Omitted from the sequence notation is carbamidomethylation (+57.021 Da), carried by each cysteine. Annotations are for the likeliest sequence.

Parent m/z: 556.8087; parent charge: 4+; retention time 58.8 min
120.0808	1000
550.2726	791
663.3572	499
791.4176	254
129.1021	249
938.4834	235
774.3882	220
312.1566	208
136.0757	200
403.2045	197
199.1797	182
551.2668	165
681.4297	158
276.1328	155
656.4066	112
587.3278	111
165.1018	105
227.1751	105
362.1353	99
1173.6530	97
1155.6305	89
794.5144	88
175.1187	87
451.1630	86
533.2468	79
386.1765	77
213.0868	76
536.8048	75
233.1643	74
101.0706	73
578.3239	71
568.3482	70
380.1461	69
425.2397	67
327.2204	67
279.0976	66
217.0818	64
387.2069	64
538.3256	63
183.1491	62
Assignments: 175.1187 (y1 +R); 403.2045 (y3 +NN); 550.2726 (y4 +F); 663.3572 (y5 +I); 791.4176 (y6 +Q); 938.4834 (y7 +F); 129.1021 (b2 2+ +KK); 568.3482 (b5 +PDV); 681.4297 (b6 +L); 794.5144 (b7 +L); 536.8048 (b9 2+ +YD); 1173.6530 (b10 +T); 587.3278 (b10 2+); 386.1765 (y3-NH3); 533.2468 (y4-NH3); 774.3882 (y6-NH3); 1155.6305 (b10-H2O); 578.3239 (b10-H2O 2+); 199.1797 (internal LL-CO); 213.0868 (internal PD); 217.0818 (internal DT); 227.1751 (internal LL); 276.1328 (internal FQ); 279.0976 (internal YD); 312.1566 (internal PDV); 362.1353 (internal YDT-H2O); 380.1461 (internal YDT); 425.2397 (internal PDVL); 538.3256 (internal PDVLL); 101.0706 (immonium Q); 120.0808 (immonium F); 136.0757 (immonium Y)
Candidate peptides:
- KKPDVLLYDTIFQIFNNR	high
Modifications: none | Formula: C104H162N26O28 | Calculated mass: 2223.2052 Da | Precursor mass error: +0.2 ppm | Bond coverage: 12 of 17 | Measured neutral mass: 2223.206 Da

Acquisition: Experimental condition: run type: standard. Fragmentation was carried out by HCD. Source: synthetic peptides.